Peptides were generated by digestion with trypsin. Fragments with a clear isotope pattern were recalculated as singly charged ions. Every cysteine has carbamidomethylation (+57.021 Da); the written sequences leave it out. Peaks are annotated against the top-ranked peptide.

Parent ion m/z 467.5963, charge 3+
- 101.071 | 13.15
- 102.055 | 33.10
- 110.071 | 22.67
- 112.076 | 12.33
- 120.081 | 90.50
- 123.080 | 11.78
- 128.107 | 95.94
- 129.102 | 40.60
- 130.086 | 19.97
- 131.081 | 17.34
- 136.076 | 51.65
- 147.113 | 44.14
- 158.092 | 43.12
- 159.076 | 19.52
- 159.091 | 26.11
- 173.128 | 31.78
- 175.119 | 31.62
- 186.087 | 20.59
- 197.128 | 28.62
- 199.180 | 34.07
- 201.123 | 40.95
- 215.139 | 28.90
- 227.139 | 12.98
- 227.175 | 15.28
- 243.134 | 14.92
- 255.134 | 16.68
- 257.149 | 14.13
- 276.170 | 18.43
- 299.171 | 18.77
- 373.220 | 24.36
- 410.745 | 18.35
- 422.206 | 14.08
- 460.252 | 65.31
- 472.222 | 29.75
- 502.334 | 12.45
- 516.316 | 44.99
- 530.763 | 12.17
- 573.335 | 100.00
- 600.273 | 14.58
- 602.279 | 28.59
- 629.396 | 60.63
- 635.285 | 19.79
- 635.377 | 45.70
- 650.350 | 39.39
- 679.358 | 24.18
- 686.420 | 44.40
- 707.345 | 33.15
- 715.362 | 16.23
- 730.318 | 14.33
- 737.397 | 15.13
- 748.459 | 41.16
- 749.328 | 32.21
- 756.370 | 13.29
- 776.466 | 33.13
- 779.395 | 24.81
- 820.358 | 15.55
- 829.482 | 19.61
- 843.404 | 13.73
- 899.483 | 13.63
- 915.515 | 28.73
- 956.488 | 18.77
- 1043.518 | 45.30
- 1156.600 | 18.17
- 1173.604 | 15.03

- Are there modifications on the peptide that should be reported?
  No, none.

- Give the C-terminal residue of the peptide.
  Arginine, symbol R.

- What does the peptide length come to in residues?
  13 amino acid residues.

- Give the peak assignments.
  y1 175.119 | y2 276.170 | y3 373.220 | y4 460.252 | y5 573.335 | y6 686.420 | b6 602.279 | b7 715.362 | y1-17 158.092 | immonium Q 101.071 | immonium E 102.055

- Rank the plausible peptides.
  SSEVQALILSPTR
ID confidence: secure, 99%

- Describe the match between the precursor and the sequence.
  Against the calculated m/z of 467.5963, the error is 0.0 ppm.